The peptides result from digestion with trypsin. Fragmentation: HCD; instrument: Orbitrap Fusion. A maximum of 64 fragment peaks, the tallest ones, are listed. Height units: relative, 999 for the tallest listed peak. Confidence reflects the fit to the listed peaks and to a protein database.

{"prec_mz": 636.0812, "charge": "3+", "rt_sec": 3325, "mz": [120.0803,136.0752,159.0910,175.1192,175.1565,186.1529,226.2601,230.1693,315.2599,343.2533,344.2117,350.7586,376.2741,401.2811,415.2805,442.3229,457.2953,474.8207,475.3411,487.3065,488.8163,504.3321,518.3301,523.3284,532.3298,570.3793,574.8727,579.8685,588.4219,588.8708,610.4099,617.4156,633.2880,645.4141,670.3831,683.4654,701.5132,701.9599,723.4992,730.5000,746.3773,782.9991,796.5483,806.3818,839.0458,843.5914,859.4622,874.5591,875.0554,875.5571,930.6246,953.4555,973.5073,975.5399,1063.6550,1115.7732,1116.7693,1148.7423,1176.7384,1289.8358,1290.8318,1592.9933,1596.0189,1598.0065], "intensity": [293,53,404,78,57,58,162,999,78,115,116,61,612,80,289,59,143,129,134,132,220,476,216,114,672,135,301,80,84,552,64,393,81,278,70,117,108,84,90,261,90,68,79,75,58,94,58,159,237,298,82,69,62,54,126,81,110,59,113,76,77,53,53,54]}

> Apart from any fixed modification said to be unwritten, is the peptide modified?
Yes, a TMT 6/10/11-plex tag on the N-terminus, a TMT 6/10/11-plex tag on K2 and a TMT 6/10/11-plex tag on K10.

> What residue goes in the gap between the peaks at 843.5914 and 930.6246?
The interval measures 87.0332 and matches serine (S), residue mass 87.0320.

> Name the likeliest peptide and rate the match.
(+229.16)-LK(+229.16)EFSILLQK(+229.16) [high]

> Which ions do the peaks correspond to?
y1+ (376.27), y2+ (504.33), y3+ (617.42), y4+ (730.50), y5+ (843.59), y6+ (930.62), b1+ (343.25), b2++ (350.76), b3++ (415.28), b4++ (488.82), b5+ (1063.66), b5++ (532.33), b6+ (1176.74), b6++ (588.87), b7+ (1289.84), b7++ (645.41), b8++ (701.96), y2-NH3+ (487.31), y6-NH3++ (457.30), b5-H2O++ (523.33), b6-H2O++ (579.87), a1+ (315.26), a6+ (1148.74), immonium F (120.08), intact tag (230.17), b7+ iso1 (1290.83)